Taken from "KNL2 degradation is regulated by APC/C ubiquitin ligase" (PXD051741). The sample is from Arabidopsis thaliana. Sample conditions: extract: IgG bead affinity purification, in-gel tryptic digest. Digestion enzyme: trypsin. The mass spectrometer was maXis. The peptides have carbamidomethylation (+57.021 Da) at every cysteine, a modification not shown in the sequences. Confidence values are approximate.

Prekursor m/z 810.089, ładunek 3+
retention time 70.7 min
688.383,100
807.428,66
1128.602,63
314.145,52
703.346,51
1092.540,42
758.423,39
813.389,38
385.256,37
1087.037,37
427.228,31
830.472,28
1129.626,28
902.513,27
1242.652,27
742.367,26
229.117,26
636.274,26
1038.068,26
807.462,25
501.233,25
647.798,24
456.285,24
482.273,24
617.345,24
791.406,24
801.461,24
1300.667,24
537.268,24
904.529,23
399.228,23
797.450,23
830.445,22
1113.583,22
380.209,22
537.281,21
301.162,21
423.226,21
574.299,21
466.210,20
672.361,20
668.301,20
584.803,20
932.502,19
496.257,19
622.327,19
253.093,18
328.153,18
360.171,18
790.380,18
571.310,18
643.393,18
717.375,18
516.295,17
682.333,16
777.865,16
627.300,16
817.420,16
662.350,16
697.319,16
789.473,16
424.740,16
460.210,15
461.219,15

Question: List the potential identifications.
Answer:
1. GQQIFESPISVNPETIATMLPR (confidence 0.99)

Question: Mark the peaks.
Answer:
385.256 → y3
516.295 → y4
617.345 → y5
688.383 → y6
801.461 → y7
902.513 → y8
1128.602 → y10
1242.652 → y11
314.145 → b3
427.228 → b4
574.299 → b5
703.346 → b6
790.380 → b7
1300.667 → b12
662.350 → y12-H2O²⁺
1113.583 → y20-NH3²⁺
328.153 → int. PET